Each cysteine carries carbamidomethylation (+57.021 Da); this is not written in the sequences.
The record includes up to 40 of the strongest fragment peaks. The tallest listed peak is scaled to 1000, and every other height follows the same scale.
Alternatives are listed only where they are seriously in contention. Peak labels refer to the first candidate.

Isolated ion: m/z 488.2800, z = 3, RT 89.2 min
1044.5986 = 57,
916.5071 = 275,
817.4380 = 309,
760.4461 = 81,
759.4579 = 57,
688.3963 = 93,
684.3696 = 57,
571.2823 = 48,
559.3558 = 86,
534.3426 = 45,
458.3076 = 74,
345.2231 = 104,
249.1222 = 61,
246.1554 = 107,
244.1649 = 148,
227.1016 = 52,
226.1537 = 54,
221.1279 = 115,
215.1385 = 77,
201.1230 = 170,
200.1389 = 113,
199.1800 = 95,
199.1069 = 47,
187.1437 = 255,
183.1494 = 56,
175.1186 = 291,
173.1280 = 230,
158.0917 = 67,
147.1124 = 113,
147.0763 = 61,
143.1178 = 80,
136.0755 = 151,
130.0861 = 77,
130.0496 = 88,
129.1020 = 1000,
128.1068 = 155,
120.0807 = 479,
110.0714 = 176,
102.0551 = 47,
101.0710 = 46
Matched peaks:
ion	m/z
imm(E)	102.06
imm(F)	120.08
y1-NH3	158.09
a2	173.13
y1	175.12
b2	201.12
y3	345.22
y4	458.31
y5	559.36
y6	688.40
y7	817.44
y8	916.51
y9	1044.60
Interpretation: VTFAKVEETIAVR
Confidence in the match: 99%
Modifications: none; Theoretical neutral mass: 1461.8191 Da; Error: -0.7 ppm; Protein: Platelet-derived growth factor receptor alpha (PDGFRA, P16234); Order not fixed by the main ion series: V1-T2, F3-A4, A11-V12

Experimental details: Source species: Homo sapiens. Sample details: material: primary fibroblasts; treatment: interleukin 1-beta; extract: cytoplasmic fraction; method: Q Exactive, data-dependent, label-free. The peptides result from digestion with trypsin. Spectra were acquired by HCD fragmentation.